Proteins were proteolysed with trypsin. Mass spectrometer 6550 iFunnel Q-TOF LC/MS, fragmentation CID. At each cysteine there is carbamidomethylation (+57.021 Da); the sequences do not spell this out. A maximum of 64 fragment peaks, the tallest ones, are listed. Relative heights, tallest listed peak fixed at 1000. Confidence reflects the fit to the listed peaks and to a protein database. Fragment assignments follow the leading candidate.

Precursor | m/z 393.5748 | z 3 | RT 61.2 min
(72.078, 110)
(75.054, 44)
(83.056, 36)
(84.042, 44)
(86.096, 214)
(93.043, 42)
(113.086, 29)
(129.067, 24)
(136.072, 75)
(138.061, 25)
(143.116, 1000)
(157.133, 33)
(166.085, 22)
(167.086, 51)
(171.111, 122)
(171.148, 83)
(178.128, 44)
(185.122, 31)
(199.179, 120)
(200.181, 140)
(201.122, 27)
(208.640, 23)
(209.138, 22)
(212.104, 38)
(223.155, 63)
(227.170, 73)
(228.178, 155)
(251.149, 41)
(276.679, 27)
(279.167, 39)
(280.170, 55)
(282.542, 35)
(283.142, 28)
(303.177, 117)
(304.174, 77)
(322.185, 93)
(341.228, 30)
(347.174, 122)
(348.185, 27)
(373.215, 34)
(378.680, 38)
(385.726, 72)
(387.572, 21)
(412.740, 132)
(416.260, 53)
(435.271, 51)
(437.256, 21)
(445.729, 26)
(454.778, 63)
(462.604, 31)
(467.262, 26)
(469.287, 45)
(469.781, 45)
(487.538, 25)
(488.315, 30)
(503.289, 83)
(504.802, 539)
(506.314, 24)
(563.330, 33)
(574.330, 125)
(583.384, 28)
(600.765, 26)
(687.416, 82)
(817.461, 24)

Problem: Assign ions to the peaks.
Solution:
303.177 → y(3) +GAR
416.260 → y(4) +L
503.289 → y(5) +S
574.330 → y(6) +A
687.416 → y(7) +L
412.740 → y(8)++ +H
469.287 → y(9)++ +L
504.802 → y(10)++ +A
171.111 → b(2) +GI
373.215 → b(8)-H2O++
143.116 → a(2)
387.572 → p-H2O+++
129.067 → int(GA)
201.122 → int(SL)
223.155 → int(LH-CO)
251.149 → int(LH)
322.185 → int(ALH)
435.271 → int(IALH)
86.096 → imm(L/I)

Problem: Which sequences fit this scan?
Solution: GIALHLASLGAR - 0.99

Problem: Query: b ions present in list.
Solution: b2.

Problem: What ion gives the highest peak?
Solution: m/z 143.116 is labelled a(2), which refers to the first 2 residues (GI), charge 1+, minus CO.

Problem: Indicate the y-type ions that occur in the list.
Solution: y3, y4, y5, y6, y7, y8, y9 and y10.